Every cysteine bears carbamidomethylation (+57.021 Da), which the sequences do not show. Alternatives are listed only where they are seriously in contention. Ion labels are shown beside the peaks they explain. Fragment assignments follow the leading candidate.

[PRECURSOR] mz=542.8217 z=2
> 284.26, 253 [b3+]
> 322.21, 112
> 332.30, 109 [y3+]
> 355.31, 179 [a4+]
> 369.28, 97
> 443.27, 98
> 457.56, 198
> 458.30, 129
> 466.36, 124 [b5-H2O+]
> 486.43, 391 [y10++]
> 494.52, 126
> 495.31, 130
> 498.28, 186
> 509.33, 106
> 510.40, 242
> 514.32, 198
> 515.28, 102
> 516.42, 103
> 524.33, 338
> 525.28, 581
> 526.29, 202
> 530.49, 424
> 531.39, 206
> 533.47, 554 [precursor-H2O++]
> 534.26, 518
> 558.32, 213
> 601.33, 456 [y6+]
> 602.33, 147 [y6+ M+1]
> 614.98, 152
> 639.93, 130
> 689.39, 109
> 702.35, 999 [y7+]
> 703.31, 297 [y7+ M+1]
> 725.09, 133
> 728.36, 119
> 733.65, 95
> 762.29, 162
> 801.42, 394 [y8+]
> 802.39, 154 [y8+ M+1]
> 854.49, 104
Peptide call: LGLVTGPDGKK
Match confidence: 99%
Modified residues: none
Monoisotopic mass: 1083.6288 Da
Mass error: +0.0 ppm
Measured neutral mass: 1083.629 Da
Cleavage: one end was not made by the enzyme

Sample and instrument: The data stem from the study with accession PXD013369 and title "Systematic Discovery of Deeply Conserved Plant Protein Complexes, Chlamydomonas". Taxonomy: Chlamydomonas reinhardtii. Sample details: run type: fraction series; material: whole cells; fraction: 50. Peptides were generated by digestion with trypsin. Peptides were fragmented with CID. Fragment tolerance: 0.5 m/z.